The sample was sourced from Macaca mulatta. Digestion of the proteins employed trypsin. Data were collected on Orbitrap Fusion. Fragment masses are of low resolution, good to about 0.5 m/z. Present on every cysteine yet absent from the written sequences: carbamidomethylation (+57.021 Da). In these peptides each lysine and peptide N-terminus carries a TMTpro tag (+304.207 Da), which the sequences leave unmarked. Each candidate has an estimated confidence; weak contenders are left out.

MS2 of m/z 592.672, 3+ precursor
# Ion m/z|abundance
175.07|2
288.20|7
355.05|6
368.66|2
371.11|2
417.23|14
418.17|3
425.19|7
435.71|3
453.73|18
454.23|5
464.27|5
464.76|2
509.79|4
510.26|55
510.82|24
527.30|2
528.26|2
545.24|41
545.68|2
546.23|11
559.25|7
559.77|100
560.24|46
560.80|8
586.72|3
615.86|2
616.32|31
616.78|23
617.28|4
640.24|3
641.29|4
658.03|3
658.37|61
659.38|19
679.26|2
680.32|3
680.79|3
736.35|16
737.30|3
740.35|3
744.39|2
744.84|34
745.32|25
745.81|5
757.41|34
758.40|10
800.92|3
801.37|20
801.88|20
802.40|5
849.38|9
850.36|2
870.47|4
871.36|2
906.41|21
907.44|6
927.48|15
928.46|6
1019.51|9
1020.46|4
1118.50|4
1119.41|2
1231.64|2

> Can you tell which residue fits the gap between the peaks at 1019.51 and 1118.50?
The residue mass of valine (V) is 99.07, which matches the gap of 98.99.

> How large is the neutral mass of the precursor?
1774.994 Da = 3 × (m/z − 1.00728).

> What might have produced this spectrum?
MDQGLGLVLQELR
ID confidence: 0.99

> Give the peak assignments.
{"175.07": "y1", "288.20": "y2", "417.23": "y3", "418.17": "y3 iso1", "435.71": "y7^2+", "453.73": "b6^2+", "464.27": "y8^2+", "510.26": "b7^2+", "527.30": "y4-H2O", "545.24": "y4", "559.77": "b8^2+", "616.32": "b9^2+", "640.24": "y5-H2O", "641.29": "y5-NH3", "658.37": "y5", "659.38": "y5 iso1", "679.26": "b3", "680.32": "b10^2+", "736.35": "b4", "737.30": "b4 iso1", "740.35": "y6-NH3", "744.84": "b11^2+", "757.41": "y6", "758.40": "y6 iso1", "801.37": "b12^2+", "849.38": "b5", "850.36": "b5 iso1", "870.47": "y7", "871.36": "y7 iso1", "906.41": "b6", "907.44": "b6 iso1", "927.48": "y8", "928.46": "y8 iso1", "1019.51": "b7", "1020.46": "b7 iso1", "1118.50": "b8", "1119.41": "b8 iso1", "1231.64": "b9"}

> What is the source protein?
N-sulfoglucosamine sulfohydrolase (SGSH, F7HHZ9), residues 246 to 258 (not unique: other genes encoding it, 1).

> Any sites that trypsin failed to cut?
No, none.